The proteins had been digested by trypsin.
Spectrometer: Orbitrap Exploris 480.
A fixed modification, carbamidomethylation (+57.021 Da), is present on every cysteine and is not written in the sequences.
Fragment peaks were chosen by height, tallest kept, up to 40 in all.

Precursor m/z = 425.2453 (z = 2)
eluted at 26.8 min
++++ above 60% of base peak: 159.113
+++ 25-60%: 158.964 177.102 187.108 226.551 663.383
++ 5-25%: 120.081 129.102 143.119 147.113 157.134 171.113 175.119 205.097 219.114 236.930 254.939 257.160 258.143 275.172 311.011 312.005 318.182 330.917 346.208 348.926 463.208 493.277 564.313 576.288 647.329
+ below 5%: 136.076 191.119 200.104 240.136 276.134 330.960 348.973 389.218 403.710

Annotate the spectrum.
147.113	y1 +K
275.172	y2 +Q
346.208	y3 +A
493.277	y4 +F
564.313	y5 +A
663.383	y6 +V
187.108	b2 +SV
129.102	y1-H2O
257.160	y2-H2O
258.143	y2-NH3
159.113	a2
143.119	int. VA-CO
171.113	int. VA
191.119	int. AF-CO
200.104	int. AQ
219.114	int. AF
318.182	int. VAF
389.218	int. VAFA
120.081	imm F

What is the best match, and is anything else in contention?
- SVVAFAQK (99%)

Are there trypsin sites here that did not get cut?
No missed sites.

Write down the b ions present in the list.
b2.

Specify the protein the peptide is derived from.
60S ribosomal protein L31 (FOMPIDRAFT_128519, S8DUV8, Fomitopsis schrenkii), residues 50 to 57.

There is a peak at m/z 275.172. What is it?
The peak at m/z 275.172 belongs to y2, i.e. the last 2 residues (QK), charge 1+.